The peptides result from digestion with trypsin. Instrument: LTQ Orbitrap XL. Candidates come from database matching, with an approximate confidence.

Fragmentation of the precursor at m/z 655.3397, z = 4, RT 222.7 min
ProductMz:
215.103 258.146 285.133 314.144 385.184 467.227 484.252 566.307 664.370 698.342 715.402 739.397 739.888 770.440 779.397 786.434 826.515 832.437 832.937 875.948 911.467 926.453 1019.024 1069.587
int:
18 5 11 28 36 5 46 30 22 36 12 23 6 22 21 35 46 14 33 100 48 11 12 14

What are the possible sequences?
NAQAVVDVASWQRPAVFDFLQEK
Assignment confidence: confident
Could also be: none close

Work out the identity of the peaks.
- 215.103: int VD
- 258.146: y2-H2O
- 314.144: b3
- 385.184: b4
- 467.227: b5-NH3
- 484.252: b5
- 664.370: y5
- 698.342: b7
- 739.397: y12²⁺
- 779.397: y6
- 832.437: y13²⁺
- 875.948: y14²⁺
- 911.467: y15²⁺
- 926.453: y7

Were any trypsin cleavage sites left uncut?
Missed sites: 0.